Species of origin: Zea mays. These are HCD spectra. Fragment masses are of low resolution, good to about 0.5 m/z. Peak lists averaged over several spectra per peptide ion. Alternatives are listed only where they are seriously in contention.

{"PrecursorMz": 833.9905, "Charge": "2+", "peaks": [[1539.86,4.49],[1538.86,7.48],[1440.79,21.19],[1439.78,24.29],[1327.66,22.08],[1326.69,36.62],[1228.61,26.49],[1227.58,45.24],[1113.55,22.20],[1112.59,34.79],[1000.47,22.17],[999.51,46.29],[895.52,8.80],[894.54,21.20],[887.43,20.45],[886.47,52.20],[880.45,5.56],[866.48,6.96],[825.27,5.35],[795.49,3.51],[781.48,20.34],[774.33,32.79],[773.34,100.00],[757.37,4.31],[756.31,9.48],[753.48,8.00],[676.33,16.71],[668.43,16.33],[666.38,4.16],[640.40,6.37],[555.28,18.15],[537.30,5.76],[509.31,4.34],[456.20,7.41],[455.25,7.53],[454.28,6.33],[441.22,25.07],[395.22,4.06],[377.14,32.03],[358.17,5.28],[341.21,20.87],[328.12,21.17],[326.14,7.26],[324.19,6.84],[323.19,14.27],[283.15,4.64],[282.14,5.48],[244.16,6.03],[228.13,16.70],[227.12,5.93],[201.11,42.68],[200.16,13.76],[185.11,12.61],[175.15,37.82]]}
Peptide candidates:
1. KVIVDLLLPAIDSDR (99%)
Elemental formula: C75H131N19O23; Monoisotopic mass: 1665.9665 Da; Share of listed intensity explained: 81%
Peaks accounted for: 175.15 = y1 | 200.16 = a2 | 228.13 = b2 | 323.19 = b3-H2O | 341.21 = b3 | 377.14 = y3 | 537.30 = b5-H2O | 555.28 = b5 | 640.40 = a6 | 668.43 = b6 | 676.33 = y6 | 753.48 = a7 | 756.31 = y7-NH3 | 757.37 = y7-NH3 M+1 | 773.34 = y7 | 774.33 = y7 M+1 | 781.48 = b7 | 866.48 = a8 | 886.47 = y8 | 887.43 = y8 M+1 | 894.54 = b8 | 895.52 = b8 M+1 | 999.51 = y9 | 1000.47 = y9 M+1 | 1112.59 = y10 | 1113.55 = y10 M+1 | 1227.58 = y11 | 1228.61 = y11 M+1 | 1326.69 = y12 | 1327.66 = y12 M+1 | 1439.78 = y13 | 1440.79 = y13 M+1 | 1538.86 = y14 | 1539.86 = y14 M+1